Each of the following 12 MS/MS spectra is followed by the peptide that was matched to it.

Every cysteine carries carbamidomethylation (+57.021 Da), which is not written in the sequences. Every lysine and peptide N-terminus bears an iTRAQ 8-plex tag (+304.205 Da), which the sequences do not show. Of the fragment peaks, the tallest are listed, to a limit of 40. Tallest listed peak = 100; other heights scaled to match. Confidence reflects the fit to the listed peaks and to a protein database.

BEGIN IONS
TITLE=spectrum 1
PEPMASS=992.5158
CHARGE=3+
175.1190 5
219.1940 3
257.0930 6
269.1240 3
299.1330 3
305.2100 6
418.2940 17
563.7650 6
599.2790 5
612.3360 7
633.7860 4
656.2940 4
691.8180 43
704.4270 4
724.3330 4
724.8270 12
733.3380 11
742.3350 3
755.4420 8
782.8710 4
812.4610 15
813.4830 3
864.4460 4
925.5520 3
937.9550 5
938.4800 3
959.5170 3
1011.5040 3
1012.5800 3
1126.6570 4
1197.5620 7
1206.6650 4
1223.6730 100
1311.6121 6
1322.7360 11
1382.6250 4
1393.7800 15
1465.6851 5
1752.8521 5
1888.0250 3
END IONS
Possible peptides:
* LGTQCM(+15.99)DANATVAVPNSLGPGELLAR (0.99)
Monoisotopic mass: 2974.5159 Da
Precursor mass error: +3.2 ppm
Intensity explained: 64%
Bond coverage: 15 of 25
Labelled peaks: y1 at 175.1190, internal PNS at 299.1330, cleaved tag at 305.2100, b1 at 418.2940, y12++ at 612.3360, b4 at 704.4270, y7 at 755.4420, y8 at 812.4610, b5 at 864.4460, y9 at 925.5520, b6 at 1011.5040, y10 at 1012.5800, b8 at 1197.5620, y12-NH3 at 1206.6650, y12 at 1223.6730, b9 at 1311.6121, y13 at 1322.7360, b10 at 1382.6250, y14 at 1393.7800, b11-H2O at 1465.6851, b14 at 1752.8521

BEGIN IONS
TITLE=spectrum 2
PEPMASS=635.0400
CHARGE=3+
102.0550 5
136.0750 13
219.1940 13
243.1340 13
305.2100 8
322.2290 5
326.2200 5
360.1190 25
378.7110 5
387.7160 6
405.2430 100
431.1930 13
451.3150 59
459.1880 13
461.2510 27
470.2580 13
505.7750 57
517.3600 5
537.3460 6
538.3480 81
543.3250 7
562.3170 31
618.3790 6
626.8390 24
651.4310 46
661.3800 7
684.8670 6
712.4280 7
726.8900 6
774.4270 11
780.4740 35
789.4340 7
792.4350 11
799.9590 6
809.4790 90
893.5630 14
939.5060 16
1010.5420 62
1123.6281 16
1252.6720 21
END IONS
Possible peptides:
* AELSSFALELSK (0.99)
Monoisotopic mass: 1902.0924 Da
Precursor mass error: +3.1 ppm
Intensity explained: 45%
Bond coverage: 8 of 11
Labelled peaks: immonium E at 102.0550, internal EL at 243.1340, cleaved tag at 305.2100, y3++ at 326.2200, y1 at 451.3150, y2 at 538.3480, b3 at 618.3790, y3 at 651.4310, b5-H2O at 774.4270, y4 at 780.4740, b5 at 792.4350, y5 at 893.5630, b6 at 939.5060, b7 at 1010.5420, b8 at 1123.6281, b9 at 1252.6720

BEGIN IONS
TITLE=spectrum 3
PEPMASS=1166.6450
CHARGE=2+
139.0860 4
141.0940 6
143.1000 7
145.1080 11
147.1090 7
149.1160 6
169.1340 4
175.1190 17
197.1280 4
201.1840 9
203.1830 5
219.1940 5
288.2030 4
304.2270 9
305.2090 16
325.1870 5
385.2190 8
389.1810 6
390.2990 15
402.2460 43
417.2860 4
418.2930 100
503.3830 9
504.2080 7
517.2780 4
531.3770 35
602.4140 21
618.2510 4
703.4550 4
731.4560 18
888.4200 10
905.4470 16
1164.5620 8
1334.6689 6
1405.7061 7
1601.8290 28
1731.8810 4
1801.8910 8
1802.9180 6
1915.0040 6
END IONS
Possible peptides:
* LIAEPVAGISATPYQDNLR (0.99)
Monoisotopic mass: 2331.2741 Da
Precursor mass error: +0.6 ppm
Intensity explained: 79%
Bond coverage: 12 of 18
Labelled peaks: internal PV-CO at 169.1340, y1 at 175.1190, internal PV at 197.1280, y2 at 288.2030, internal PVAG at 325.1870, y3-NH3 at 385.2190, internal PYQ at 389.1810, a1 at 390.2990, y3 at 402.2460, b1 at 418.2930, a2 at 503.3830, internal PYQD at 504.2080, y4 at 517.2780, b2 at 531.3770, b3 at 602.4140, internal PYQDN at 618.2510, b4 at 731.4560, y7-NH3 at 888.4200, y7 at 905.4470, y10 at 1164.5620, y12 at 1334.6689, y13 at 1405.7061, y15 at 1601.8290, y17 at 1801.8910, y18 at 1915.0040

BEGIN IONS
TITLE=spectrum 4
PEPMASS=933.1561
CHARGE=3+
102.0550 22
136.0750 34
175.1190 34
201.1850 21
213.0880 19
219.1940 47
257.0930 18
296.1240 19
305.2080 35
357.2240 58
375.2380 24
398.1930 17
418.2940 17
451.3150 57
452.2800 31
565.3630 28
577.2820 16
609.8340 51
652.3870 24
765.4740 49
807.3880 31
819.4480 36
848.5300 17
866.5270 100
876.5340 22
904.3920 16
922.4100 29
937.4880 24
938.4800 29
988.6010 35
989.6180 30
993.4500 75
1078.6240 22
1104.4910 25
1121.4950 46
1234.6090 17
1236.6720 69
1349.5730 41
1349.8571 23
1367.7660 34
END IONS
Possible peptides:
* FLSITPDTGLVDLQADETSDTVR (0.99)
Monoisotopic mass: 2796.4336 Da
Precursor mass error: +4.6 ppm
Intensity explained: 55%
Bond coverage: 14 of 22
Labelled peaks: immonium E at 102.0550, y1 at 175.1190, internal PD at 213.0880, y3-H2O at 357.2240, y3 at 375.2380, b1 at 452.2800, b2 at 565.3630, b3 at 652.3870, b4 at 765.4740, y7 at 807.3880, b5-H2O at 848.5300, b5 at 866.5270, y8-H2O at 904.3920, y8 at 922.4100, y9 at 993.4500, b7 at 1078.6240, y10-NH3 at 1104.4910, y10 at 1121.4950, y11 at 1234.6090, b9 at 1236.6720

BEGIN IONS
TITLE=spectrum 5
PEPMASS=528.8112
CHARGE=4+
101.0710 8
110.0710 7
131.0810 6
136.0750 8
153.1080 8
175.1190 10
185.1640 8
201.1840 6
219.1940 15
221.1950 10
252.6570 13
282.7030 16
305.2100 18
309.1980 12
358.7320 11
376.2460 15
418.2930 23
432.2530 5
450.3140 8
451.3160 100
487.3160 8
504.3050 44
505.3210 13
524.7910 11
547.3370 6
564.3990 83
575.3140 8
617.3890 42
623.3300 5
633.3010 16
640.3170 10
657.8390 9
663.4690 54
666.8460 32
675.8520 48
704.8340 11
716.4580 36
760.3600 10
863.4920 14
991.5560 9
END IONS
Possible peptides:
* AQIVM(+15.99)QGTNSVVLK (0.99)
Monoisotopic mass: 2111.2234 Da
Precursor mass error: -3.6 ppm
Intensity explained: 57%
Bond coverage: 9 of 13
Labelled peaks: immonium Q at 101.0710, y2++ at 282.7030, cleaved tag at 305.2100, b1 at 376.2460, y1 at 451.3160, b2 at 504.3050, y2 at 564.3990, b3 at 617.3890, y3 at 663.4690, b4 at 716.4580, b5 at 863.4920, b6 at 991.5560

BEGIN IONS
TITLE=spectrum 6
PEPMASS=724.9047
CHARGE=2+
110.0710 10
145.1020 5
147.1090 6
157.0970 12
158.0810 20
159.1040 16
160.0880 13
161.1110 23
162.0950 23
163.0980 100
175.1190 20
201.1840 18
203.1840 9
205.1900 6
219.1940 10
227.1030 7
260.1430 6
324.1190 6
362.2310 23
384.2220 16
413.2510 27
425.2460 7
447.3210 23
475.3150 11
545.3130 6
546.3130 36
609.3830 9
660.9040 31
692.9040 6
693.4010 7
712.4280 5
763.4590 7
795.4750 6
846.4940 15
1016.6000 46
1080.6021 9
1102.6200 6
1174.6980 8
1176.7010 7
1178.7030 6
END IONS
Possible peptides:
* GIM(+15.99)AM(+15.99)HLAIR (0.99)
Monoisotopic mass: 1447.7946 Da
Precursor mass error: +0.1 ppm
Intensity explained: 19%
Bond coverage: 5 of 9
Labelled peaks: immonium H at 110.0710, y1 at 175.1190, b1 at 362.2310, a2 at 447.3210, b2 at 475.3150, y5 at 609.3830, precursor-CH4SO++ at 692.9040, b4 at 693.4010, y7-CH4SO at 763.4590

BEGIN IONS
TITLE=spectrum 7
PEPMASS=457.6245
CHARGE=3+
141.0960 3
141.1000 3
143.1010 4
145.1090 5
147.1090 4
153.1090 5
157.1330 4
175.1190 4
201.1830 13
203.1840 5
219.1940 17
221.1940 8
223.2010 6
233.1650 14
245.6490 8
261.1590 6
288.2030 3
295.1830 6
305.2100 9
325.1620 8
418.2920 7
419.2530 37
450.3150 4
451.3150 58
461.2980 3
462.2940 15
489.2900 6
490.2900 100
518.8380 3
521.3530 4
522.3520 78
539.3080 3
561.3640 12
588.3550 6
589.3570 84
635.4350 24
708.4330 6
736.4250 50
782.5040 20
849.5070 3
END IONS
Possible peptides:
* NAVFLAK (0.99)
Monoisotopic mass: 1369.8543 Da
Precursor mass error: -1.9 ppm
Intensity explained: 78%
Bond coverage: 6 of 6
Labelled peaks: internal FL-CO at 233.1650, internal FL at 261.1590, cleaved tag at 305.2100, b1 at 419.2530, y1 at 451.3150, a2 at 462.2940, b2 at 490.2900, y2 at 522.3520, a3 at 561.3640, b3 at 589.3570, y3 at 635.4350, a4 at 708.4330, b4 at 736.4250, y4 at 782.5040, b5 at 849.5070

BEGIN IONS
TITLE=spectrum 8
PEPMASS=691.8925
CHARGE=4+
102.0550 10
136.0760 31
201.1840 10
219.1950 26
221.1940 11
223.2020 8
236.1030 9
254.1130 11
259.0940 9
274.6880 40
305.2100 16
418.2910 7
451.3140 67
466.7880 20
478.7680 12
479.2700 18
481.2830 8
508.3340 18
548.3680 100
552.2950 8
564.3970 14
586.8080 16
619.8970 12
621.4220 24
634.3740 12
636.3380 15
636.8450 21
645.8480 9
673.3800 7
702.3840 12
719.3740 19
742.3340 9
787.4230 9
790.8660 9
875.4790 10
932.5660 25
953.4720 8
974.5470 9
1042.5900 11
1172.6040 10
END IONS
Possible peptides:
* ESLGPSVESVLSTLEPSSLPK (0.90)
Monoisotopic mass: 2763.5367 Da
Precursor mass error: +1.5 ppm
Intensity explained: 47%
Bond coverage: 6 of 20
Labelled peaks: immonium E at 102.0550, y2++ at 274.6880, cleaved tag at 305.2100, y1 at 451.3140, y6++ at 466.7880, y2 at 548.3680, b3 at 634.3740, b4-H2O at 673.3800, b6 at 875.4790, y6 at 932.5660, b7 at 974.5470, b9-H2O at 1172.6040

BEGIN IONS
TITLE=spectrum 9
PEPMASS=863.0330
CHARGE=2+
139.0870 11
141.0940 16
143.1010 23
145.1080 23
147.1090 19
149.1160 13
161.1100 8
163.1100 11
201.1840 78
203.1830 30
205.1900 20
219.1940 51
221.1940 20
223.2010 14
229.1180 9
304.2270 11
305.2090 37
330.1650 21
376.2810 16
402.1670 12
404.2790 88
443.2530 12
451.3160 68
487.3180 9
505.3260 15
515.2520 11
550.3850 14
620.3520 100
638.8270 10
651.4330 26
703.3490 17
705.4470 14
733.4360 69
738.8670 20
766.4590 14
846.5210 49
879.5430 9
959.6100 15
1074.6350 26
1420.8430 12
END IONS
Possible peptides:
* VTDLLLDTVK (0.99)
Monoisotopic mass: 1724.0545 Da
Precursor mass error: -1.8 ppm
Intensity explained: 57%
Bond coverage: 9 of 9
Labelled peaks: internal DL at 229.1180, cleaved tag at 305.2090, internal TDL at 330.1650, a1 at 376.2810, b1 at 404.2790, y1 at 451.3160, b2-H2O at 487.3180, b2 at 505.3260, y2 at 550.3850, b3 at 620.3520, y3 at 651.4330, a4 at 705.4470, b4 at 733.4360, y4 at 766.4590, b5 at 846.5210, y5 at 879.5430, b6 at 959.6100, b7 at 1074.6350

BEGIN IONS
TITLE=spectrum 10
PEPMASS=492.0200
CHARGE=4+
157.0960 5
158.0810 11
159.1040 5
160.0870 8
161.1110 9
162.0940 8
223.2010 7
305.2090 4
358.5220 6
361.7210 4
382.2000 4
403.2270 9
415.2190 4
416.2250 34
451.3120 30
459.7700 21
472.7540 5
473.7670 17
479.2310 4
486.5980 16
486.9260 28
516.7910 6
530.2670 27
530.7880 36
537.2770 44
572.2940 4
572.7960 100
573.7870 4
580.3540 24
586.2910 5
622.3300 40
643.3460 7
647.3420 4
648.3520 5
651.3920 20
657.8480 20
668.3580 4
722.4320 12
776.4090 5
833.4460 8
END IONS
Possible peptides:
* RAEDPAEAVAAEK (0.90)
Monoisotopic mass: 1964.0788 Da
Precursor mass error: -14.2 ppm
Intensity explained: 50%
Bond coverage: 8 of 12
Labelled peaks: cleaved tag at 305.2090, y4++ at 361.7210, y1 at 451.3120, b6++ at 472.7540, b7++ at 537.2770, b8++ at 572.7960, y2 at 580.3540, b9++ at 622.3300, y3 at 651.3920, b10++ at 657.8480, y4 at 722.4320, b4 at 776.4090

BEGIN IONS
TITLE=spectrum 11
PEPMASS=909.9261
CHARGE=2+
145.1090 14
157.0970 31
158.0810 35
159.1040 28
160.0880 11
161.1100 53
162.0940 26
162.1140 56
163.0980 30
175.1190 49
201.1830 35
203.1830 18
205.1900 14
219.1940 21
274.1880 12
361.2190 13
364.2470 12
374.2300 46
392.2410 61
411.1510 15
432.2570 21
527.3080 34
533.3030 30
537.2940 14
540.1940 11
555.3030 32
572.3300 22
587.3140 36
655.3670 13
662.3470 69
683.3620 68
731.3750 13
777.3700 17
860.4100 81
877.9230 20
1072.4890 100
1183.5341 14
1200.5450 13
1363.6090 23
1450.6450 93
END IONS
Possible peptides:
* SYQPDM(+15.99)DETASVR (0.99)
Monoisotopic mass: 1817.8408 Da
Precursor mass error: -1.8 ppm
Intensity explained: 52%
Bond coverage: 10 of 12
Labelled peaks: y1 at 175.1190, y2 at 274.1880, y3 at 361.2190, a1 at 364.2470, b1 at 392.2410, y4 at 432.2570, a2 at 527.3080, y5 at 533.3030, b2-H2O at 537.2940, b2 at 555.3030, a3 at 655.3670, y6 at 662.3470, b3 at 683.3620, y7 at 777.3700, y8-CH4SO at 860.4100, precursor-CH4SO++ at 877.9230, y10-CH4SO at 1072.4890, y11-CH4SO at 1200.5450, y12-CH4SO at 1363.6090

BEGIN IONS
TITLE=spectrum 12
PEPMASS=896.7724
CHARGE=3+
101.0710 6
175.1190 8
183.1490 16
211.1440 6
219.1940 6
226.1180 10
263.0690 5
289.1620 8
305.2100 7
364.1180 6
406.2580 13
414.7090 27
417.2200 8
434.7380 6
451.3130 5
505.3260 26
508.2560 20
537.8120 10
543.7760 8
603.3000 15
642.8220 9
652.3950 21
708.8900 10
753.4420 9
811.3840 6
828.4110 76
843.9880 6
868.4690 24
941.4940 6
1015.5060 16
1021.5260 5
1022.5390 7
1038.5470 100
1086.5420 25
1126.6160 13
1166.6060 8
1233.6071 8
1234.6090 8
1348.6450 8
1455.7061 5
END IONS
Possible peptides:
* TVFTDM(+15.99)AFDSSQPLPQWQNR (0.99)
Monoisotopic mass: 2687.2957 Da
Precursor mass error: -0.1 ppm
Intensity explained: 84%
Bond coverage: 17 of 19
Labelled peaks: immonium Q at 101.0710, y1 at 175.1190, internal PL-CO at 183.1490, internal PL at 211.1440, internal QP at 226.1180, internal DM(+15.99) at 263.0690, y2 at 289.1620, cleaved tag at 305.2100, internal TDM(+15.99) at 364.1180, b1 at 406.2580, y6++ at 414.7090, y3 at 417.2200, b2 at 505.3260, y4 at 603.3000, b3 at 652.3950, b4 at 753.4420, y6-NH3 at 811.3840, y6 at 828.4110, b5 at 868.4690, y7 at 941.4940, b6 at 1015.5060, y8-NH3 at 1021.5260, b7-CH4SO at 1022.5390, y8 at 1038.5470, b7 at 1086.5420, y9 at 1166.6060, b8 at 1233.6071, b8 M+1 at 1234.6090, b9 at 1348.6450, y12 at 1455.7061

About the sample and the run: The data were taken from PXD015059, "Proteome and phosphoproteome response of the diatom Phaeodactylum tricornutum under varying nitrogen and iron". organism=Phaeodactylum tricornutum. Proteolysis was carried out with trypsin. Instrument: LTQ Orbitrap Velos.